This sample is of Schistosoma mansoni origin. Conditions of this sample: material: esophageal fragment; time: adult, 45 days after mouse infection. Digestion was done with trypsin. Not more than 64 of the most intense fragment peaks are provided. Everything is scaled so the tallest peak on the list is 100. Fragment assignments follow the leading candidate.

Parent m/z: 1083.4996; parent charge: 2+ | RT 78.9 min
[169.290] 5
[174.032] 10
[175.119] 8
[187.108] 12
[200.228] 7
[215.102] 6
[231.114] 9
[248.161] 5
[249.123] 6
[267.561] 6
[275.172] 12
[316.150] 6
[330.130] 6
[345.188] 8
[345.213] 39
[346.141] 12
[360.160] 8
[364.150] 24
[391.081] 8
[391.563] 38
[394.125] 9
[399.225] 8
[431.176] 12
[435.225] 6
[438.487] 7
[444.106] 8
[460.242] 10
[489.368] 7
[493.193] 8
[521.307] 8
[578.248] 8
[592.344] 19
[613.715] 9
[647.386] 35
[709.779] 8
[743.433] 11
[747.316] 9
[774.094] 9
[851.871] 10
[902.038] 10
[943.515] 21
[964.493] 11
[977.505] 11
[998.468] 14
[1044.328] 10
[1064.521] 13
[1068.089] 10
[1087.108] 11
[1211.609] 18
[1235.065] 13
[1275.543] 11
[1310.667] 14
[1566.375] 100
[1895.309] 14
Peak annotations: 187.11 -> y2-NH3+, 231.11 -> b2-H2O+, 249.12 -> b2+, 275.17 -> y3+, 316.15 -> internal TDV, 330.13 -> internal DVD, 346.14 -> b3-H2O+, 364.15 -> b3+, 394.13 -> internal DYD, 431.18 -> internal TDVD, 493.19 -> internal DVDY, 521.31 -> y5+, 578.25 -> b5+, 592.34 -> y6+, 977.51 -> y10+, 1211.61 -> y12+, 1310.67 -> y13+
Assignment: FTDVDYDVFSDAAQAFVAGK [90%]
Modified residues: none; Elemental formula: C99H140N22O33; Monoisotopic mass: 2164.9953 Da; Matched intensity: 27%; Backbone bonds with an ion: 9 of 19; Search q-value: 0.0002; Protein's organism: Schistosoma mansoni
Probable second peptide in the scan: VMGMGQNMGYDAQNDAYVDMIEAGIIDPTK, 3+, precursor 1083.15. Ions: 248.16 -> y2+, 345.21 -> y3+, 460.24 -> y4+, 743.43 -> y7+, 943.52 -> y9+